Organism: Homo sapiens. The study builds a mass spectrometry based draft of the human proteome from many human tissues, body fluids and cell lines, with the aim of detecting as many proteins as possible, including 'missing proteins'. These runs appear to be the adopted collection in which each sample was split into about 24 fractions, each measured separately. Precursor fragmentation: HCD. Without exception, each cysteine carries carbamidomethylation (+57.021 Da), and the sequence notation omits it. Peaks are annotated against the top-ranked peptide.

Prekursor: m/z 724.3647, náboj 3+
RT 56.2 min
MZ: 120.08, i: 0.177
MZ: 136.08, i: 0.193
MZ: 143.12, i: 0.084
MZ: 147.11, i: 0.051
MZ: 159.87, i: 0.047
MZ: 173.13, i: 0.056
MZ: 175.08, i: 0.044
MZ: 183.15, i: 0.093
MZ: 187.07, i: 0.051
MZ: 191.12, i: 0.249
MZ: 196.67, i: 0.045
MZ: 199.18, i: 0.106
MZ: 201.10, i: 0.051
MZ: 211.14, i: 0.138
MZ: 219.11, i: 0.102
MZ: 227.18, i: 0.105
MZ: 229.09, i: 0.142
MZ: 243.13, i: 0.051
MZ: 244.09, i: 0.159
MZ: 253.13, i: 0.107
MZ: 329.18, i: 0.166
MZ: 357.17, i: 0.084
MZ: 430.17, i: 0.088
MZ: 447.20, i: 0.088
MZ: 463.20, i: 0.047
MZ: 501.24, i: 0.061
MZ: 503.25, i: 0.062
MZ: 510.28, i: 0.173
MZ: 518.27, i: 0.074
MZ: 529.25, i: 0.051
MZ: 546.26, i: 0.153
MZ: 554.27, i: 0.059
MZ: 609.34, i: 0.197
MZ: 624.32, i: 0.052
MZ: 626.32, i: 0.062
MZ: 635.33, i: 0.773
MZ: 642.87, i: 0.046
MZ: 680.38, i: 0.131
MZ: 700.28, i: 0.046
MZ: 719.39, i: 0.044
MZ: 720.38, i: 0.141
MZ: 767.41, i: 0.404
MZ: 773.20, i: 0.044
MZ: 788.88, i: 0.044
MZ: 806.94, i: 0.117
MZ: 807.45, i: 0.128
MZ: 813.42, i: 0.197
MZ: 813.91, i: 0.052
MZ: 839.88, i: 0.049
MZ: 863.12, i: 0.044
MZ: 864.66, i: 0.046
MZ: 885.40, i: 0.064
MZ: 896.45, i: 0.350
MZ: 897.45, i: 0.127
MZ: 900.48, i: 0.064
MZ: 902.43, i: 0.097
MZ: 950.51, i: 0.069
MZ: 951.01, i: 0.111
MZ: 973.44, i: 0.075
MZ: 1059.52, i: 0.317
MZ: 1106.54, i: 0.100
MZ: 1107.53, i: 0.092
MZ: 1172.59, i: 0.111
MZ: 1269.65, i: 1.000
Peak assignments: 120.08: Imm-F, 136.08: Imm-Y, 183.15: int. IP-CO, 187.07: int. GE, 191.12: a2, 201.10: int. NN-CO, 211.14: int. IP, 219.11: b2, 229.09: int. NN, 244.09: int. GEG, 253.13: y2, 357.17: int. GEGI, 430.17: b4-NH3, 447.20: b4, 503.25: int. PLYE, 510.28: y4, 529.25: b5-NH3, 546.26: b5, 609.34: y5, 626.32: y11-H2O(2+), 635.33: y11(2+), 680.38: y6, 720.38: y13(2+), 767.41: y7, 813.42: y15(2+), 885.40: b9-NH3, 896.45: y8, 902.43: b9, 1059.52: y9, 1172.59: y10, 1269.65: y11
Interpretation: AFNNVGEGIPLYESAVTRPH, probability 99%
Explained intensity: 72%
Bonds covered: 13 of 19